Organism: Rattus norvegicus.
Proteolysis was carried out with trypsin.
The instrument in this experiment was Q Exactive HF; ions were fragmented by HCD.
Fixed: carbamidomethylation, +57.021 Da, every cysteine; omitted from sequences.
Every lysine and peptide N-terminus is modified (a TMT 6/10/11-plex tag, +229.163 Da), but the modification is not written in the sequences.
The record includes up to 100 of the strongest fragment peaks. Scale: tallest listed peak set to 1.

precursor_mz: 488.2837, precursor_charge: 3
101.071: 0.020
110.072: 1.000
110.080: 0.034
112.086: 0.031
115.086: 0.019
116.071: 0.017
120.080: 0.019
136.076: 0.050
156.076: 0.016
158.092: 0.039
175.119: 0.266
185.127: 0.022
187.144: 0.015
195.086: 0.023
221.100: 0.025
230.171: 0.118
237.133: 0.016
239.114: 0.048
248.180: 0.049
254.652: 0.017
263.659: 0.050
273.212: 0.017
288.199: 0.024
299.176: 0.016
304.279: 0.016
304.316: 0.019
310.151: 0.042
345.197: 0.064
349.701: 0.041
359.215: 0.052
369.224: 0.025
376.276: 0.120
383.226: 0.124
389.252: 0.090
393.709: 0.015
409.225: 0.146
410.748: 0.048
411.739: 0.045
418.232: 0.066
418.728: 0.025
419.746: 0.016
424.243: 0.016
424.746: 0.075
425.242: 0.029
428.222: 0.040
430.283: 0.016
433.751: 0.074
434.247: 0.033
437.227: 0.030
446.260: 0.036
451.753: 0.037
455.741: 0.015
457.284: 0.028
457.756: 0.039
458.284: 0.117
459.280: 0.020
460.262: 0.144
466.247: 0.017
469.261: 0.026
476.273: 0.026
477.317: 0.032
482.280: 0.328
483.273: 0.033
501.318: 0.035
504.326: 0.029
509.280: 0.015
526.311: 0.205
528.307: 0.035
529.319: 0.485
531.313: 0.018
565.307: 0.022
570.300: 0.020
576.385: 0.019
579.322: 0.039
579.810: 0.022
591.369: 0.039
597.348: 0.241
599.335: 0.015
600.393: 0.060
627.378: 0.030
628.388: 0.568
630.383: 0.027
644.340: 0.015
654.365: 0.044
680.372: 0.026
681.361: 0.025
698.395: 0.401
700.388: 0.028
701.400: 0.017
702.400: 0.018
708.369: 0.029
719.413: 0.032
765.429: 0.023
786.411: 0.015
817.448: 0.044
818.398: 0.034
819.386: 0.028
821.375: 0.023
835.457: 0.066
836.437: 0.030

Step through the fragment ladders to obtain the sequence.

Precursor at m/z 488.2837 and 3+, hence neutral mass 1461.829 Da.

y series, C-terminal end first, starting from the mass of water plus a proton (19.018):
y1 175.119: +156.101 = R
y3 389.252: +214.133 = a mass that would fit L/I + T
y4 526.311: +137.059 = H
y5 597.348: +71.037 = A
y6 698.395: +101.047 = T
y7 835.457: +137.062 = H
What is left from the last y ion to MH+: 627.38 = an open gap

Starting from a proton (1.007), the b series reads from the N-terminus:
b1 345.197: +344.190 = D with the terminal +229.16
b2 458.284: +113.087 = L/I
b3 529.319: +71.035 = A
b4 628.388: +99.069 = V

Partial sequence: DLAVHTAH[gap 214.133]R. Mass does not tell L from I, so L stands for either.

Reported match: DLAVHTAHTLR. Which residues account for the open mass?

214.133 = TL (calculated 214.132)
Its calculated mass is 1461.826 Da, and the precursor gives 1461.829.

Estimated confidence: confident, 99%
Peak annotations: 110.072 -> imm(H); 112.086 -> imm(R-NH3); 158.092 -> y1-NH3; 175.119 -> y1; 185.127 -> internal LA; 230.171 -> intact tag; 237.133 -> internal VH; 239.114 -> internal HT; 254.652 -> y4-H2O^2+; 263.659 -> y4^2+; 299.176 -> y5^2+; 310.151 -> internal HTA; 345.197 -> b1; 349.701 -> y6^2+; 383.226 -> b5^2+; 389.252 -> y3; 409.225 -> y7-H2O^2+; 418.232 -> y7^2+; 424.746 -> b6-H2O^2+; 430.283 -> a2; 433.751 -> b6^2+; 458.284 -> b2; 460.262 -> b7-H2O^2+; 482.280 -> prec-H2O^3+; 509.280 -> y4-NH3; 526.311 -> y4; 529.319 -> b3; 579.322 -> b9-H2O^2+; 597.348 -> y5; 600.393 -> a4; 628.388 -> b4; 698.395 -> y6; 817.448 -> y7-H2O; 835.457 -> y7